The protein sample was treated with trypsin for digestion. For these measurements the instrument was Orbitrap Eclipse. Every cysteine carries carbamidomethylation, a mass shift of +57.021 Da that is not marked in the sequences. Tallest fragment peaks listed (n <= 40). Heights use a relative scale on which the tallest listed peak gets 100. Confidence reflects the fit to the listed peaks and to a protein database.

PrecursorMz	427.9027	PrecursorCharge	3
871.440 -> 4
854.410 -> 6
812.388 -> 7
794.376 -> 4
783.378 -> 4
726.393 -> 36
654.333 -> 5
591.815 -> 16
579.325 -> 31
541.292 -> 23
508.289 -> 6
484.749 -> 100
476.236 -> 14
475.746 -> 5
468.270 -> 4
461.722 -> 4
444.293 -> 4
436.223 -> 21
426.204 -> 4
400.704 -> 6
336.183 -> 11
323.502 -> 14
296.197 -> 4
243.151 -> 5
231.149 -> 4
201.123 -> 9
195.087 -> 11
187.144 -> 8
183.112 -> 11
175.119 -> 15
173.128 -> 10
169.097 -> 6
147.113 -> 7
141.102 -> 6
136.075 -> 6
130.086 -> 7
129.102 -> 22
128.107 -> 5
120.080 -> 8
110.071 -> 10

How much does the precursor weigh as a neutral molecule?
1280.686 Da; that is (m/z − 1.00728) times 3.

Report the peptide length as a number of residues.
The peptide is 12 residues long.

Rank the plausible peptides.
VTLPAEGEGPRR
Assignment confidence: high

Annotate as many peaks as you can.
internal PA-CO (141.102), internal PA (169.097), a2 (173.128), y1 (175.119), b2-H2O (183.112), b2 (201.123), y4²⁺ (243.151), b3-H2O (296.197), y9³⁺ (323.502), y6²⁺ (336.183), y7²⁺ (400.704), y8²⁺ (436.223), y4-NH3 (468.270), y9-H2O²⁺ (475.746), y9-NH3²⁺ (476.236), y9²⁺ (484.749), y10²⁺ (541.292), y11²⁺ (591.815), y6-NH3 (654.333), y7-NH3 (783.378), y8 (871.440)